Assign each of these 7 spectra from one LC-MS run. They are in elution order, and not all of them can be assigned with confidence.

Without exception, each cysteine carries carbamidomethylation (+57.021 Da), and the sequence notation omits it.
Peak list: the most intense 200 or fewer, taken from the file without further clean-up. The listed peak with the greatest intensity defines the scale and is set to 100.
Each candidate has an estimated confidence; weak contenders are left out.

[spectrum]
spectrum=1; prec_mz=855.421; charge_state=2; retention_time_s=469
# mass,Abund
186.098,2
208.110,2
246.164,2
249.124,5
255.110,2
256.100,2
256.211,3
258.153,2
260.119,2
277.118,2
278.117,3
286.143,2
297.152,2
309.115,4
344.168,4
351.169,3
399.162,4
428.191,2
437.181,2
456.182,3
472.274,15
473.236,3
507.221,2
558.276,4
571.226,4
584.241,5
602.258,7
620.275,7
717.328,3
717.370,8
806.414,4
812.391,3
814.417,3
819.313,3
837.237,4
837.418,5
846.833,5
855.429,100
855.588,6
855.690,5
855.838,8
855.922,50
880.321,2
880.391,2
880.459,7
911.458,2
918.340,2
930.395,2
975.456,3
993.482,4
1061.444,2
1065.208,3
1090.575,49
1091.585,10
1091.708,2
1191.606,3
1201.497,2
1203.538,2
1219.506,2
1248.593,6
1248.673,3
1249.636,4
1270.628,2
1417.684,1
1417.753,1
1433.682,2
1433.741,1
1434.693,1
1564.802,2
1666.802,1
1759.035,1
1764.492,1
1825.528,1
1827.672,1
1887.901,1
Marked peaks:
mz,ion
472.274,y4
717.370,y7
880.459,y8
1090.575,y10
1191.606,y11
1248.673,y12
1433.741,y14
277.118,b2
620.275,b6
717.328,b7
993.482,b9
602.258,b6-H2O
812.391,b8-H2O
975.456,b9-H2O
1417.684,b14-NH3
249.124,a2
855.429,precursor^2
286.143,int STP
1091.585,y10 13C
Sequences that fit:
* FEGQGTPIYGSTPVEK 0.90
Explained intensity: 55%; Precursor neutral mass: 1708.827 Da; Order not shown by the fragments: F1-E2, G3-Q4, G10-T12, P13-K16

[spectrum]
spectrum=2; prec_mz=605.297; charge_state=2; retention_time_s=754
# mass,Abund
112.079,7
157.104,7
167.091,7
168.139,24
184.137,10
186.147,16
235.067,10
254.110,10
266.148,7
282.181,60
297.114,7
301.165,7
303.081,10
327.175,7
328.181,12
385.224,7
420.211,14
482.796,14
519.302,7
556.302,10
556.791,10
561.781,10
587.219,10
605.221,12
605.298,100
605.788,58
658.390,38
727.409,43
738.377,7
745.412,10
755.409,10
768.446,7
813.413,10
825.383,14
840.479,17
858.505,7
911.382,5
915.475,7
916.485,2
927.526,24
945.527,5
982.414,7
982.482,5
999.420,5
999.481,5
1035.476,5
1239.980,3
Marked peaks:
mz,ion
658.390,y6
825.383,y7
561.781,y10^2
1035.476,b10
727.409,y7-H3PO4
840.479,y8-H3PO4
927.526,y9-H3PO4
254.110,b3-H2O
556.302,precursor-H3PO4^2
605.298,precursor^2
Sequences that fit:
* SPSIS[Phospho]PSVSLR 0.90
* SPS[Phospho]ISPSVSLR 0.10
Explained intensity: 39%; Precursor neutral mass: 1208.579 Da; Order not shown by the fragments: P2-I4, P6-L10

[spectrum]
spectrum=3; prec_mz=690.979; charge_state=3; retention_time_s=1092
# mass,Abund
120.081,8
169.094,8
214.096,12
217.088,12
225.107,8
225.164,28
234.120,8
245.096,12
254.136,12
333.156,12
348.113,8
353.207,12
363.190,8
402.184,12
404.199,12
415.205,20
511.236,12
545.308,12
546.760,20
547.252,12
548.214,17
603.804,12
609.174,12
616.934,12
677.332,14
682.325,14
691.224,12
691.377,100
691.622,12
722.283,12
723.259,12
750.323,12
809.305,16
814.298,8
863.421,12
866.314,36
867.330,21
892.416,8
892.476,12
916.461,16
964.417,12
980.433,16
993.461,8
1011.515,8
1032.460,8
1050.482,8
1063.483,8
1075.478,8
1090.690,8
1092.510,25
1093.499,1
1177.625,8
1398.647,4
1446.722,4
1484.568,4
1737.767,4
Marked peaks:
mz,ion
548.214,y4
722.283,y6
809.305,y7
866.314,y8
892.416,b8
511.236,b9^2
1092.510,b10
546.760,b10^2
1032.460,y10-H2O
1075.478,b10-NH3
120.081,immonium F
Sequences that fit:
* QHPM[Oxidation]PVSVEAIGSSSSS[Phospho]FK 0.45
* QHPM[Oxidation]PVSVEAIGSSSS[Phospho]SFK 0.25
* QHPM[Oxidation]PVSVEAIGSSS[Phospho]SSFK 0.10
* QHPM[Oxidation]PVSVEAIGSS[Phospho]SSSFK 0.05
Precursor neutral mass: 2069.915 Da

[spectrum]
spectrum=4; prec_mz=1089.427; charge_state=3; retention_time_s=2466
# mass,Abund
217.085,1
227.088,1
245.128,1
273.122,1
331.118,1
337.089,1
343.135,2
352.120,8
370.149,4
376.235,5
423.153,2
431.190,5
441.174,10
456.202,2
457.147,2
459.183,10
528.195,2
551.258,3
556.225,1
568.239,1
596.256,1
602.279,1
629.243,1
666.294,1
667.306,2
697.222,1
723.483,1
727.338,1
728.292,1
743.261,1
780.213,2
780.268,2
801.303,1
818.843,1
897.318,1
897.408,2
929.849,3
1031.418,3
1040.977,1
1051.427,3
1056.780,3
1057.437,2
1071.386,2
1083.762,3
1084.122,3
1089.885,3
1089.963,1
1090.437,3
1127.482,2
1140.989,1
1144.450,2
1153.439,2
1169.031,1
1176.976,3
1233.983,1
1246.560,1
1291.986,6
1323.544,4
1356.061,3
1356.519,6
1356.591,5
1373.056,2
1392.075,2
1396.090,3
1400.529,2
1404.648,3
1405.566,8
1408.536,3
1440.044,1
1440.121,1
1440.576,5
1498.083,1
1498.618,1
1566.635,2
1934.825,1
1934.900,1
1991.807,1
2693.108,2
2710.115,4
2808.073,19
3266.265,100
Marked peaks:
mz,ion
551.258,y4
666.294,y5
1031.418,y8
1408.536,y11
1233.983,y20^2
2808.073,y23
1440.044,y24^2
273.122,b4
459.183,b6
556.225,b7
929.849,b18^2
1127.482,y9-NH3
2710.115,y23-H3PO4
441.174,b6-H2O
897.318,b10-H2O
1153.439,b22-NH3^2
1291.986,b24-H2O^2
1056.780,precursor-H3PO4^3
1083.762,precursor-NH3^3
3266.265,precursor
743.261,int PS[Phospho]ISYD
Sequences that fit:
* GGGTDAPEDDAEEEEEARPS[Phospho]ISYDDM[Oxidation]WAK 0.75
* GGGTDAPEDDAEEEEEARPSIS[Phospho]YDDM[Oxidation]WAK 0.10
Precursor neutral mass: 3265.259 Da

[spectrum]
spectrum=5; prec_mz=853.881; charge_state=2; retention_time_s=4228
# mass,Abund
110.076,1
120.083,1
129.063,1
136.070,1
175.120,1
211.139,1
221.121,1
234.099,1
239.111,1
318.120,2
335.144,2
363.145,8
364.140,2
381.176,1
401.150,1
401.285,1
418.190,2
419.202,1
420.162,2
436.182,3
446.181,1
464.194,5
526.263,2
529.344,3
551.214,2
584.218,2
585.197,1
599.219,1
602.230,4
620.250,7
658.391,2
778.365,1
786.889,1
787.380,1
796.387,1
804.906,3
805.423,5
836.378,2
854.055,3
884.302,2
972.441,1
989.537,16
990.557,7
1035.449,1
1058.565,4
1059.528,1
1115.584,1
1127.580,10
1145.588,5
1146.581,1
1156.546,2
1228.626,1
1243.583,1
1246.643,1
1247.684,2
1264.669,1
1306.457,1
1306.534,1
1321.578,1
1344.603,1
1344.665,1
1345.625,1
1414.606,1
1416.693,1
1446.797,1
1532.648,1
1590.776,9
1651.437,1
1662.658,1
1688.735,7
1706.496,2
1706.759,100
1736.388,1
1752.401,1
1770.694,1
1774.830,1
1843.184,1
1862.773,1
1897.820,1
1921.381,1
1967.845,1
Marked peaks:
mz,ion
175.120,y1
401.285,y3
529.344,y4
658.391,y5
989.537,y8
1156.546,y9
1243.583,y10
1344.603,y11
363.145,b3
464.194,b4
551.214,b5
1306.457,b11
1532.648,b13
1058.565,y9-H3PO4
1145.588,y10-H3PO4
1246.643,y11-H3PO4
446.181,b4-H2O
620.250,b6-H3PO4
884.302,b8-H2O
1321.578,b12-H3PO4
335.144,a3
804.906,precursor-H3PO4^2
1706.759,precursor
120.083,immonium F
Sequences that fit:
* [Gln->pyro-Glu]-QNHTSS[Phospho]PSFEQLIR 0.99
Explained intensity: 64%; Precursor neutral mass: 1705.747 Da; Order not shown by the fragments: Q1-H3, P7-F9

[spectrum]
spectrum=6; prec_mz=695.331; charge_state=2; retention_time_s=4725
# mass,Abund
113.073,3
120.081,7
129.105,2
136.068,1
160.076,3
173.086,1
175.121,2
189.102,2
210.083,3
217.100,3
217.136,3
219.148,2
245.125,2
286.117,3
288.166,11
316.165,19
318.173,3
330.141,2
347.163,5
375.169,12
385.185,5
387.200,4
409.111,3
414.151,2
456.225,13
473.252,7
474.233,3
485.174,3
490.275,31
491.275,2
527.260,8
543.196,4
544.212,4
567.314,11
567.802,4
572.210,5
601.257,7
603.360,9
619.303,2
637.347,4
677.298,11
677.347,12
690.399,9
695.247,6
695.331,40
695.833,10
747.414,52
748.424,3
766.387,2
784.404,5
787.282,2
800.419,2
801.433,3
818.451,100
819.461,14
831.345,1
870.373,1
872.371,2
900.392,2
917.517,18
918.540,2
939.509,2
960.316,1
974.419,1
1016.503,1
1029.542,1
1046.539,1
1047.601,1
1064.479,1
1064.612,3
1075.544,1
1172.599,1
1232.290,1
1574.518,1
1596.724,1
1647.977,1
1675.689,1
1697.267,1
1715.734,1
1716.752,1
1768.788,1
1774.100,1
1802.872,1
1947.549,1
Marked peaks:
mz,ion
175.121,y1
490.275,y4
603.360,y5
690.399,y6
747.414,y7
818.451,y8
917.517,y9
572.210,b5
900.392,b9
473.252,y4-NH3
801.433,y8-NH3
567.314,y11-H3PO4^2
375.169,b4-H3PO4
474.233,b5-H3PO4
1046.539,b11-H3PO4
544.212,a5
695.331,precursor^2
316.165,int PFA
120.081,immonium F
491.275,y4 13C
695.833,precursor^2 13C
748.424,y7 13C
819.461,y8 13C
Sequences that fit:
* ASS[Phospho]FVAGSLPFAR 0.75
* AS[Phospho]SFVAGSLPFAR 0.25
Precursor neutral mass: 1388.647 Da

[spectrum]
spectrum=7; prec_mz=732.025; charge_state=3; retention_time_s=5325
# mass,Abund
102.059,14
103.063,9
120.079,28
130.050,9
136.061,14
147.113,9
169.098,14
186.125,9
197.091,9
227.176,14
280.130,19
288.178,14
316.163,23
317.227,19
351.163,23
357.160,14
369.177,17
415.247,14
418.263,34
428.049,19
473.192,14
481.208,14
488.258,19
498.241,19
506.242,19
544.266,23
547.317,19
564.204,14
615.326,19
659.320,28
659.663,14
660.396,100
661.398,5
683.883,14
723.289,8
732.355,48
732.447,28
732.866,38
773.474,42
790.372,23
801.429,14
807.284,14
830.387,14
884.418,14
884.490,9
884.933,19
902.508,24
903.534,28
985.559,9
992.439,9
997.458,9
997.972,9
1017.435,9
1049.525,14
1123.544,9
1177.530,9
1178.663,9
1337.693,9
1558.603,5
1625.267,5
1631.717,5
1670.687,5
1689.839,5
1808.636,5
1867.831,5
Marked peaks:
mz,ion
147.113,y1
418.263,y4
547.317,y5
660.396,y6
773.474,y7
902.508,y8
790.372,y14^2
369.177,b4
615.326,b6
985.559,y9-CH4SO
280.130,b3-H2O
351.163,b4-H2O
498.241,b5-H2O
316.163,int PAF
120.079,immonium F
661.398,y6 13C
Sequences that fit:
* EAPAFVDQGTEM[Oxidation]EILETGIK 0.90
Explained intensity: 38%; Precursor neutral mass: 2193.053 Da; Order not shown by the fragments: E1-A4, F5-V6, D7-M12, T17-I19

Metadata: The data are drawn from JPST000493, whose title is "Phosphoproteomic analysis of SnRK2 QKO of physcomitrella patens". The study looks for phosphoproteins that act downstream of SnRK2 protein kinases in abscisic acid (ABA) signalling in the moss Physcomitrella patens. Phosphoproteomes of a SnRK2 quadruple knockout mutant were measured by label-free LC-MS/MS, presumably alongside wild type. Sample details: organism: Physcomitrella patens. The digestion used trypsin. Spectrometer: TripleTOF 5600.